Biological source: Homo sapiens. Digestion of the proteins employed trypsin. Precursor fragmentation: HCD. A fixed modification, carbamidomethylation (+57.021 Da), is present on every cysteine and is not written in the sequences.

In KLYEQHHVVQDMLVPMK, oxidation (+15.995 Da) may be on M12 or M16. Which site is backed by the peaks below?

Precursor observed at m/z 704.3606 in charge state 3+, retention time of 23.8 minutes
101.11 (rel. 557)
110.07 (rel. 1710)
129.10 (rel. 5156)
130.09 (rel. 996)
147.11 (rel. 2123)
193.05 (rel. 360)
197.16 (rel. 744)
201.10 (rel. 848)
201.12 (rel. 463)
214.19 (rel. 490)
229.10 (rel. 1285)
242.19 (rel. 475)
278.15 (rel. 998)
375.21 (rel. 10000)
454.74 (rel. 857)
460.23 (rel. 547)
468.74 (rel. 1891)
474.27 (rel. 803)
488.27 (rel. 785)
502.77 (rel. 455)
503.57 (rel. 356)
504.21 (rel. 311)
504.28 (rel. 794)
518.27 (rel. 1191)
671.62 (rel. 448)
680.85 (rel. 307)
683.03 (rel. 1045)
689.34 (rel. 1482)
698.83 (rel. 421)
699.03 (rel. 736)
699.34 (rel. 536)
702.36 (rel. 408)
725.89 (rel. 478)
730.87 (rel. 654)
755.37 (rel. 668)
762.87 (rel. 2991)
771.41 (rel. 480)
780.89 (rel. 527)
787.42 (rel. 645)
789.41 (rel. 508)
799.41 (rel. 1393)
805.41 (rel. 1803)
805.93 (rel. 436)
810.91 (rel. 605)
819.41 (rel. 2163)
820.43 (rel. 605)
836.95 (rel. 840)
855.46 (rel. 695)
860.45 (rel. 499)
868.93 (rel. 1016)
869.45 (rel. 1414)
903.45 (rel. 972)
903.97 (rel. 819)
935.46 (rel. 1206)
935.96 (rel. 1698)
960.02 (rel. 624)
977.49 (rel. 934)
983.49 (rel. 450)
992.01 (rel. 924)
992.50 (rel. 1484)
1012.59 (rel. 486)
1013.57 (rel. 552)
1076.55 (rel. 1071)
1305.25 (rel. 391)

Ion evidence (y3+ at 375.21, b12++ at 762.87 and b13++ at 819.41) fits M12, not M16. The modification is placed on M12, which gives KLYEQHHVVQDM[Oxidation]LVPMK.

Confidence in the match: high
Peak identities: 147.11 (y1+), 278.15 (y2+), 375.21 (y3+), 474.27 (y4+), 977.49 (y8+), 1076.55 (y9+), 789.41 (y13++), 935.46 (y15++), 992.01 (y16++), 242.19 (b2+), 799.41 (b6+), 468.74 (b7++), 518.27 (b8++), 689.34 (b11++), 762.87 (b12++), 819.41 (b13++), 868.93 (b14++), 129.10 (y1-H2O+), 130.09 (y1-NH3+), 780.89 (y13-NH3++), 903.45 (y15-CH4SO++), 983.49 (y16-NH3++), 460.23 (b7-NH3++), 810.91 (b13-NH3++), 101.11 (a1+), 214.19 (a2+), 771.41 (a6+), 683.03 (precursor-CH4SO+++), 201.10 (internal PM-CO), 229.10 (internal PM), 504.21 (internal QDM[Oxidation]L), 110.07 (H immonium), 935.96 (y15++ isotope)